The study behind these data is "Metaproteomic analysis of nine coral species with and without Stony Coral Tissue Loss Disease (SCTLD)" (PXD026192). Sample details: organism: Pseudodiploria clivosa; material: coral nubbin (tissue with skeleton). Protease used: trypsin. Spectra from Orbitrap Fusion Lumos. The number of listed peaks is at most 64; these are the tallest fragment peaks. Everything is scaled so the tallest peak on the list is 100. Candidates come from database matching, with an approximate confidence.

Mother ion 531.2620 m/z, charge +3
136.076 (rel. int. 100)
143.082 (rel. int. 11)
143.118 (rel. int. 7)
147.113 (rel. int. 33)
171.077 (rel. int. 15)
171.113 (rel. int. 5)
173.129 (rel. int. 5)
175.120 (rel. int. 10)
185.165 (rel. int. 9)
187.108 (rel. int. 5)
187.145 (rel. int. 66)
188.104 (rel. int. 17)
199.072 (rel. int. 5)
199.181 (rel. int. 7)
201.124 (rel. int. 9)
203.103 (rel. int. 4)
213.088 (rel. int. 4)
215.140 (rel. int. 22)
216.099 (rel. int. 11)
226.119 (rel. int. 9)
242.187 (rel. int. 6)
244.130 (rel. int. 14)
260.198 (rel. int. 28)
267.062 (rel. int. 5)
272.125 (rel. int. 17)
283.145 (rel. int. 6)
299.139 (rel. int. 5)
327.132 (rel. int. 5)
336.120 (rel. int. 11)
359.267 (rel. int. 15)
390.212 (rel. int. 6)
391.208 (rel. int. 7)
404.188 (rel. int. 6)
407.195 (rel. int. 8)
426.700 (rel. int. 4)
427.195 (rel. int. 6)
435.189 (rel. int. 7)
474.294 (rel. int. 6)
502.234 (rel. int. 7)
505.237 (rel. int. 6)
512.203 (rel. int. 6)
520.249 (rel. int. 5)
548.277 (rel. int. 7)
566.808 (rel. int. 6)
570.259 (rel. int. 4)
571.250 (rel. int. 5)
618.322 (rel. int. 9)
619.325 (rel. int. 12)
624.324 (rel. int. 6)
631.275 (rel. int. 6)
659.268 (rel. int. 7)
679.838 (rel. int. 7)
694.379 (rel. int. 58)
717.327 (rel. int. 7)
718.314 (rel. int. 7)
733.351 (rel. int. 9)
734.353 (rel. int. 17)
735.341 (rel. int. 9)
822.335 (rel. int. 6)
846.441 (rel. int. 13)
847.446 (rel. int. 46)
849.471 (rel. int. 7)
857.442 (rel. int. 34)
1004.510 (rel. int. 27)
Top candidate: DTENKFYYGDVLK
Conf.: high
Runners-up: none in contention
PTMs: none; Formula: C73H106N16O24; Monoisotopic mass: 1590.7566 Da; Precursor error: +4.8 ppm; Matched intensity: 47%; Backbone bonds with an ion: 8 of 12; Precursor neutral mass: 1590.764 Da; Stretches of unproven order: D1-N4, Y8-G9
Assigned peaks:
136.076 Imm-Y
147.113 y1
199.072 b2-18
242.187 y2-18
260.198 y2
272.125 int GDV
299.139 int YY-28
327.132 int YY
336.120 int YGD
359.267 y3
390.212 int NKF
435.189 int YGDV
474.294 y4
566.808 y9^2+
570.259 b5-18
679.838 y11-17^2+
694.379 y6
717.327 b6-18
718.314 b6-17
735.341 b6
857.442 y7
1004.510 y8